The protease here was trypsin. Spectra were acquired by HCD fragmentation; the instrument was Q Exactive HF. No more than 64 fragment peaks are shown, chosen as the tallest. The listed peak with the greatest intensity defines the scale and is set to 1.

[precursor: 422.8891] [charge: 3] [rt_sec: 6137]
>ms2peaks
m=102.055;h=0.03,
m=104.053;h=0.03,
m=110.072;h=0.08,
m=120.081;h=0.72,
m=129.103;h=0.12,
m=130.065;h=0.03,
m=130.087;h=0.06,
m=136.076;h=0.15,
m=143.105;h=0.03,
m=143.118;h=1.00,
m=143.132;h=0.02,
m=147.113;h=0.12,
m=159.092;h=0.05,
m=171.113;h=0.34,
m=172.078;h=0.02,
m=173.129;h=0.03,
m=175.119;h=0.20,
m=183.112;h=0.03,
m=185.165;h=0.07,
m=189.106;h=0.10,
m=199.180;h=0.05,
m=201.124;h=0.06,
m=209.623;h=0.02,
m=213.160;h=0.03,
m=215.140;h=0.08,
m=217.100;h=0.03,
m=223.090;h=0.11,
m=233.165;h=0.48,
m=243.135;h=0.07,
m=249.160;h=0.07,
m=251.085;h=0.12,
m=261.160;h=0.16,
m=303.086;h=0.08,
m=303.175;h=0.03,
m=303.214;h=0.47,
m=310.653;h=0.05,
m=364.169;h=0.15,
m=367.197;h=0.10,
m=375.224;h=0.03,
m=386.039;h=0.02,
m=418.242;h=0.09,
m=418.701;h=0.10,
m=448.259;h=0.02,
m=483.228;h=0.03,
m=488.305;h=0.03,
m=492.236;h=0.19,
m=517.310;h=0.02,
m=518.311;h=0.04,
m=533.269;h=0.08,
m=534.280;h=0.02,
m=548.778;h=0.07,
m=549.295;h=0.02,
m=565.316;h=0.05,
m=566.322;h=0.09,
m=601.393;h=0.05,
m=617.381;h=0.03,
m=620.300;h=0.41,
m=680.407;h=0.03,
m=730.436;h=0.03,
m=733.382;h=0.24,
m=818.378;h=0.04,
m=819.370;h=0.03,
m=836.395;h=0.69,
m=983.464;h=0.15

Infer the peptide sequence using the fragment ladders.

Precursor neutral mass is 1265.645 Da (m/z 422.8891, charge state 3+).

From a start of water plus a proton (19.018), the y ions read from the C-terminal end:
y1 175.119: +156.101 = R
y2 303.214: +128.095 = K
y3 418.242: +115.028 = D
y4 533.269: +115.027 = D
y5 620.300: +87.031 = S
y6 733.382: +113.082 = L/I
y7 836.395: +103.013 = C
y8 983.464: +147.069 = F
From the last y ion to the whole peptide (MH+): 283.19 = an unresolved gap

With a proton (1.007) as the starting point, the b ladder from the N-terminus reads:
b2 171.113: +170.106 = a gap, perhaps A + V, or G + L/I
b 534.280: +363.167 = an unresolved gap

Across the two ladders, b 171.113 to the complement of y 983.464: 113.08 = L/I

Sequence with mass gaps: (170.106 Da)LFCLSDDKR. Each L may be isoleucine.

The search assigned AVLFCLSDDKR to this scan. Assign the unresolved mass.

AV weighs 170.106, for the gap of 170.106.
Total: 1265.644 Da calculated, 1265.645 Da from the precursor.

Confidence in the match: firm, 99%
Annotation:
a2: 143.118
immonium F: 120.081
y7: 836.395
internal-LF-CO: 233.165
y2: 303.214
y5: 620.300
b2: 171.113
y6: 733.382
y1: 175.119
y8²⁺: 492.236
internal-LF: 261.160
y8: 983.464
internal-LFC: 364.169
internal-FC: 251.085
internal-FC-CO: 223.090
y7²⁺: 418.701
internal-CL-CO: 189.106
y6²⁺: 367.197
y3: 418.242
y4: 533.269
internal-VL-CO: 185.165
y9²⁺: 548.778
internal-LS: 201.124
y5²⁺: 310.653
y7-H2O: 818.378
internal-VL: 213.160
internal-CL: 217.100
internal-LS-CO: 173.129
y7-NH3: 819.370
y8-H2O²⁺: 483.228
internal-LS-H2O: 183.112
y3²⁺: 209.623
b5: 534.280